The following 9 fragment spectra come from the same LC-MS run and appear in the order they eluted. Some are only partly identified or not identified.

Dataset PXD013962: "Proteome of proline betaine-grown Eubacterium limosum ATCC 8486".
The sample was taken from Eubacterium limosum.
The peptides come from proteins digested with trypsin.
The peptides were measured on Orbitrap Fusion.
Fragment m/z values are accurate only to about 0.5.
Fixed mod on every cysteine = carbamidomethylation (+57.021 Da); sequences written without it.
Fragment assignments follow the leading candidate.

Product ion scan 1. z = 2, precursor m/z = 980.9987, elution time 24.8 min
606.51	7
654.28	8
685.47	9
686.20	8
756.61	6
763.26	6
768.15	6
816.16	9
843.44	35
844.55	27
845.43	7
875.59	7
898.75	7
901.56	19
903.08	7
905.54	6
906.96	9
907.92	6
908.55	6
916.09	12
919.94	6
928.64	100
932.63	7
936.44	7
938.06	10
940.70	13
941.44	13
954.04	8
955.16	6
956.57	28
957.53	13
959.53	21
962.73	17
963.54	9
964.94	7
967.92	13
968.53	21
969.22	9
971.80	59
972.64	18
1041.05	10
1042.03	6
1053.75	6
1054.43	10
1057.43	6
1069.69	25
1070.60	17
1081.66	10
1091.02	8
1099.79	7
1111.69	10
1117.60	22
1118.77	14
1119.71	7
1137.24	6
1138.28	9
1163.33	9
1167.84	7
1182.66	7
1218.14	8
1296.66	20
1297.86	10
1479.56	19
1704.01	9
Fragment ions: 685.47 y6, 756.61 y7, 843.44 y8, 916.09 y16++, 956.57 y9, 957.53 y9 13C, 971.80 parent-H2O++, 1069.69 y10, 1070.60 y10 13C, 1099.79 b9-H2O, 1117.60 b9, 1118.77 b9 13C, 1182.66 y11, 1296.66 y12
Suggested sequence: EKENYNLLISANANNPR with an M+1 precursor (0.99)
Monoisotopic mass: 1958.9810 Da
Share of listed intensity explained: 32%
Neutral mass: 1959.983 Da (M+1 peak)

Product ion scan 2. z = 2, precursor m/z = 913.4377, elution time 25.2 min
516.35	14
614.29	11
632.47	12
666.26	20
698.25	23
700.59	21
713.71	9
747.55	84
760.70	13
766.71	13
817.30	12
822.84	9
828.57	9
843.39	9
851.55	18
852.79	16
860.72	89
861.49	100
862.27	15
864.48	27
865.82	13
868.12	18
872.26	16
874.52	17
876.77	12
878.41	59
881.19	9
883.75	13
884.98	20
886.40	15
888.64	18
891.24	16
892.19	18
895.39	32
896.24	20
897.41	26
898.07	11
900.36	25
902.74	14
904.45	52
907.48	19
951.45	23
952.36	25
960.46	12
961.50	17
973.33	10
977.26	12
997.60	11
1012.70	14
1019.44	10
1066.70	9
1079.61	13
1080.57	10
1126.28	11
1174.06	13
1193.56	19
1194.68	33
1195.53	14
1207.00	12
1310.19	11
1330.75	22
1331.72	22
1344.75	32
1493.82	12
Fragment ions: 516.35 y4, 614.29 b5-H2O, 632.47 b5, 747.55 y12++, 864.48 y7, 874.52 b7, 951.45 y8, 961.50 b8, 1079.61 y9, 1080.57 y9 13C, 1193.56 y10, 1330.75 y11, 1331.72 y11 13C, 1493.82 y12
Suggested sequence: SPFYHNQSAYNLVER with an M+1 precursor (0.99)
Monoisotopic mass: 1823.8591 Da
Share of listed intensity explained: 23%
Neutral mass: 1824.861 Da (M+1 peak)

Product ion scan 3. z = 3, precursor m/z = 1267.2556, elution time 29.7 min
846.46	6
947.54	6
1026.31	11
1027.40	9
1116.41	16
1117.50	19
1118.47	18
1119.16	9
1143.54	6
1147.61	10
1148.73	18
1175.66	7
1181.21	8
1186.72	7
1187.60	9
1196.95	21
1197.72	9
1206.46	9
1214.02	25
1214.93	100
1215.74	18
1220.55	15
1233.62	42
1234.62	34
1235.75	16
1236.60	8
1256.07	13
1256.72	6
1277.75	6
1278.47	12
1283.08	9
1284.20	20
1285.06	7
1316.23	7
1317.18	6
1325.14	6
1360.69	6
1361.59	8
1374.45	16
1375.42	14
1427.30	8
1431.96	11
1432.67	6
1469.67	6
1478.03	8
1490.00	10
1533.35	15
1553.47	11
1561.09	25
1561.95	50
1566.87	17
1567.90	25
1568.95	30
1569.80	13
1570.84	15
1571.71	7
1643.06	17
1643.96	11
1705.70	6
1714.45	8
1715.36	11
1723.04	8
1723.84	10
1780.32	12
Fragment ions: 846.46 y8, 947.54 y9, 1026.31 y19++, 1147.61 y11, 1196.95 y23++, 1277.75 b24++, 1316.23 y25-H2O++, 1325.14 y25++, 1427.30 b27++, 1478.03 b28++, 1561.09 y30++, 1643.06 y31++, 1714.45 b33++, 1723.04 y32++
Suggested sequence: AAVNCYGSNDVQEGVAIMHHEGVN[+0.9840]VSITGNSTNPTR (0.45); other (0.55)
Neutral mass: 3798.745 Da

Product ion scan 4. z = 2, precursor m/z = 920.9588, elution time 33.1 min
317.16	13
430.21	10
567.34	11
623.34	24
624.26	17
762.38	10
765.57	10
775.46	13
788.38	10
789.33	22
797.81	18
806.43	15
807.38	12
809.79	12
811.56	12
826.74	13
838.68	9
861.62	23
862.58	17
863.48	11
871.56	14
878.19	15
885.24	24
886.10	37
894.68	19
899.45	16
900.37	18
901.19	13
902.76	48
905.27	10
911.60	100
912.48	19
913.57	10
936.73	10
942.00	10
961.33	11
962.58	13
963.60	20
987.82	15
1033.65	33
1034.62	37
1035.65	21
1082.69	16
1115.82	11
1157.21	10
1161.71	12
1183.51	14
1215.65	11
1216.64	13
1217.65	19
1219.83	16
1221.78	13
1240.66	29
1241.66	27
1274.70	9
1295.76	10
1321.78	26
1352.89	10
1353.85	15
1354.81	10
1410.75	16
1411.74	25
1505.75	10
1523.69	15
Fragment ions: 317.16 b3, 430.21 b4, 623.34 y6, 826.74 y15++, 911.60 parent-H2O++, 1082.69 y9, 1183.51 y10, 1217.65 b11, 1240.66 y11, 1241.66 y11 13C, 1274.70 b12, 1353.85 y12, 1354.81 y12 13C, 1410.75 y13, 1523.69 y14
Suggested sequence: STQLGLGTCWIGGTFNK with an M+1 precursor (0.99)
Monoisotopic mass: 1838.8985 Da
Share of listed intensity explained: 29%
Neutral mass: 1839.903 Da (M+1 peak)

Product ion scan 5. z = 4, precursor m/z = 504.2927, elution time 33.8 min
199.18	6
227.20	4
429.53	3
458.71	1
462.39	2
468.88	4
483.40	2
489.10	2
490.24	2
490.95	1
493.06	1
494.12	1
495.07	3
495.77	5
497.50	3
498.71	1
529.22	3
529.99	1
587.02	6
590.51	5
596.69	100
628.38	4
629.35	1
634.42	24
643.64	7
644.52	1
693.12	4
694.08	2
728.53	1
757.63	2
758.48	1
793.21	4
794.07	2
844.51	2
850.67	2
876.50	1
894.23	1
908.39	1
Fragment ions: 199.18 a2, 227.20 b2, 462.39 y12+++, 587.02 y10++, 596.69 y16+++, 634.42 y17+++ or y11-H2O++, 643.64 y11++, 693.12 y12++, 793.21 y14++
Suggested sequence: ILSDAEVLDALKDKLIEK with an M+1 precursor (0.99)
Monoisotopic mass: 2012.1405 Da
Share of listed intensity explained: 72%
Neutral mass: 2013.142 Da (M+1 peak)

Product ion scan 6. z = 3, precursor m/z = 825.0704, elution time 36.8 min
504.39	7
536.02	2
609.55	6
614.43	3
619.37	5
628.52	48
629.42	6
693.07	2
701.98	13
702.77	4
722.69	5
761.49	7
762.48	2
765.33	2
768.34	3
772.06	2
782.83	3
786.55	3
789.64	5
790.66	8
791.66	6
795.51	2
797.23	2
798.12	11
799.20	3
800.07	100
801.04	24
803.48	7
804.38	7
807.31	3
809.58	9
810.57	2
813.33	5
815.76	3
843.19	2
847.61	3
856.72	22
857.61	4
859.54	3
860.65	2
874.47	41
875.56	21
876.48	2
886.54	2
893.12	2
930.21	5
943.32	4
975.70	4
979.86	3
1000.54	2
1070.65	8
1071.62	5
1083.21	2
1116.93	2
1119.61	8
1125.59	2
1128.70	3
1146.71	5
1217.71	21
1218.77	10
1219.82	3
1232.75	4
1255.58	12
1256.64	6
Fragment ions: 614.43 b6, 628.52 y11++, 701.98 y12++, 761.49 b7, 762.48 b7 13C, 800.07 y14++, 856.72 y15++, 874.47 b8, 875.56 b8 13C, 886.54 y7, 1000.54 y8, 1070.65 b10, 1071.62 b10 13C, 1217.71 b11, 1218.77 b11 13C, 1255.58 y11, 1256.64 y11 13C
Suggested sequence: FAAPQVFIPVFPGTNCEYDTAK with an M+1 precursor (0.90)
Monoisotopic mass: 2471.1831 Da
Share of listed intensity explained: 61%
Neutral mass: 2472.189 Da (M+1 peak)

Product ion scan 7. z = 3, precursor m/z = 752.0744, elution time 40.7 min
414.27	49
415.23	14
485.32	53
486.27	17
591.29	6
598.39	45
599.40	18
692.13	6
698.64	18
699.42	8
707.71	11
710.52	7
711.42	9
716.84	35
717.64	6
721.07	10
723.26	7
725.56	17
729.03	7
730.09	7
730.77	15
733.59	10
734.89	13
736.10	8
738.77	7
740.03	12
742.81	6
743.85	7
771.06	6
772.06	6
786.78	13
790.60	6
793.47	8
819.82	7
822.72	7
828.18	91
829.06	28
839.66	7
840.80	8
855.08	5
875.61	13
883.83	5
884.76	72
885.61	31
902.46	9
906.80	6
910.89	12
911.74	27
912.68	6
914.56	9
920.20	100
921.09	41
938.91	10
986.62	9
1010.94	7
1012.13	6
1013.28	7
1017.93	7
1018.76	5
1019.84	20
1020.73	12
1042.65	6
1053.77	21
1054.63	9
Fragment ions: 414.27 y4, 415.23 y4 13C, 485.32 y5, 486.27 y5 13C, 591.29 y12++, 598.39 y6, 599.40 y6 13C, 707.71 b13++, 711.42 y7, 828.18 b15++, 839.66 y8, 875.61 b16-H2O++, 884.76 b16++, 920.20 b17++, 1019.84 y19++, 1053.77 b20++
Suggested sequence: TIFDLYCGTGTIAQILAPVAK with an M+2 precursor (0.90)
Monoisotopic mass: 2251.1922 Da
Share of listed intensity explained: 51%
Neutral mass: 2253.201 Da (M+2 peak)

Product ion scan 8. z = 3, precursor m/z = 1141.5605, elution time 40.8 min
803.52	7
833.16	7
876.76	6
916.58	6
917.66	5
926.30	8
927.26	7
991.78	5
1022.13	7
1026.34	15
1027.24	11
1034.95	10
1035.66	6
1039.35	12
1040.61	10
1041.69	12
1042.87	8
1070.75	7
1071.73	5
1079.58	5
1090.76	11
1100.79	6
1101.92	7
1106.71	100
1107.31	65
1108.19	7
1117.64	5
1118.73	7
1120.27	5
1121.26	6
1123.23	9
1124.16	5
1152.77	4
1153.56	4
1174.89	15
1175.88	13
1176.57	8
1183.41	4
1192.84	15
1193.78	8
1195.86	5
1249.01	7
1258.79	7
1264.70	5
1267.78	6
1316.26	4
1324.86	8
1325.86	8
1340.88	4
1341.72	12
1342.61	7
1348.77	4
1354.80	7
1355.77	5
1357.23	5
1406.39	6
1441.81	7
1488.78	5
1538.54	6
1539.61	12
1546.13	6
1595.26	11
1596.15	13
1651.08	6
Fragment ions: 926.30 y8, 1026.34 b19-NH3++ or b19-H2O++, 1034.95 b19++, 1039.35 y9, 1041.69 y19++, 1090.76 y20++, 1192.84 b22++, 1249.01 b23++, 1341.72 b12, 1342.61 b12 13C, 1357.23 b25++, 1595.26 b29++
Suggested sequence: FRPDNLPETGDVPLIADMSSN[+0.9840]ILSEVYDVSK (0.90)
Monoisotopic mass: 3421.6599 Da
Share of listed intensity explained: 20%
Neutral mass: 3421.660 Da

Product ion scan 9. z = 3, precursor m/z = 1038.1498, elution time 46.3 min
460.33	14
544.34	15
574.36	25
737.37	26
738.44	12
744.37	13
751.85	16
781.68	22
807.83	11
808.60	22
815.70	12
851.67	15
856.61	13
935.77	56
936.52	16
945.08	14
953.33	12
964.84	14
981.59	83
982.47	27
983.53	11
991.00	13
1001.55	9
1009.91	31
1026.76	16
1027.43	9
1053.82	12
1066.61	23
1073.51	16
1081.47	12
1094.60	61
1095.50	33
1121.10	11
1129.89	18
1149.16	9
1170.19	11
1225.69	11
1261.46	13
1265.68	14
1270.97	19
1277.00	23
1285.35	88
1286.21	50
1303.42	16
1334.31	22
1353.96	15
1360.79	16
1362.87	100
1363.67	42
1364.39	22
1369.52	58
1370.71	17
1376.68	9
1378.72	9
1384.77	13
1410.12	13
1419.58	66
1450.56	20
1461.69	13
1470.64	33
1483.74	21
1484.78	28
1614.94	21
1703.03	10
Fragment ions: 460.33 y4, 544.34 b5, 574.36 y5, 737.37 y6, 738.44 y6 13C, 807.83 b15++, 815.70 y13++, 851.67 b16++, 935.77 y15++ or b17-H2O++, 964.84 y16++, 981.59 y8, 982.47 y8 13C, 1009.91 b18++, 1066.61 b19++, 1094.60 y9, 1095.50 y9 13C, 1129.89 y19++, 1170.19 y20-H2O++, 1225.69 y10, 1285.35 y22++, 1362.87 b24++, 1369.52 y24++, 1419.58 b25++, 1483.74 b14
Suggested sequence: FDIPAPDVNTN[+0.9840]GQIMSWMIDEYNAITR (0.70); FDIPAPDVN[+0.9840]TNGQIMSWMIDEYNAITR (0.15); FDIPAPDVNTNGQ[+0.9840]IMSWMIDEYNAITR (0.15)
Neutral mass: 3111.428 Da